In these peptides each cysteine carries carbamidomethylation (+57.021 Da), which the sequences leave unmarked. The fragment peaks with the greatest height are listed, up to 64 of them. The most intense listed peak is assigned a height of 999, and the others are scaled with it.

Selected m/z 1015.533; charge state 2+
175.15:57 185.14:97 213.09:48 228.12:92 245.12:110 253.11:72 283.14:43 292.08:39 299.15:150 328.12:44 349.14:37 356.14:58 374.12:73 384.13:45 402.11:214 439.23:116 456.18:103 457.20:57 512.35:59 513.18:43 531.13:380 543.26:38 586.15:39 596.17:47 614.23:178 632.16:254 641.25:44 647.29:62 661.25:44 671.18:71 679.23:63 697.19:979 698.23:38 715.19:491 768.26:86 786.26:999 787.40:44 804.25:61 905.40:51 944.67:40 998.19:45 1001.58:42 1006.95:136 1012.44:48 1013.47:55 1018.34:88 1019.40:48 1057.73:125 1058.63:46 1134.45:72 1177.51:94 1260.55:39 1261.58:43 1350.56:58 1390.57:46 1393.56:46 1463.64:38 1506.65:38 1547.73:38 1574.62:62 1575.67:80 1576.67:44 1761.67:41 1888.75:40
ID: LRLEEELELGFSASPPSR - 90%
Modifications: none
Chemical formula: C89H144N24O30
Bonds covered: 9 of 17
Species: Homo sapiens
Order not shown by the fragments: L1-E4, L7-E8, G10-S12, P15-S17
Ions assigned:
ion	m/z
y1+	175.15
y2-NH3+	245.12
b2-NH3+	253.11
y4-NH3+	439.23
y4+	456.18
b4+	512.35
y5+	543.26
y6-H2O+	596.17
y6+	614.23
b5+	641.25
y9+	905.40
b8+	1012.44
y10+	1018.34
y10+ isotope	1019.40
y12+	1260.55
b14+	1574.62

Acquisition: Species: Homo sapiens. Sample details: material: skeletal muscle biopsy; clinical group: healthy (no neuromuscular disorder); extract: whole tissue protein lysate, tryptic digest. Digestion of the proteins employed trypsin. The instrument in this experiment was Orbitrap Fusion Lumos; ions were fragmented by HCD. MS2 resolution: low (0.5 m/z tolerance).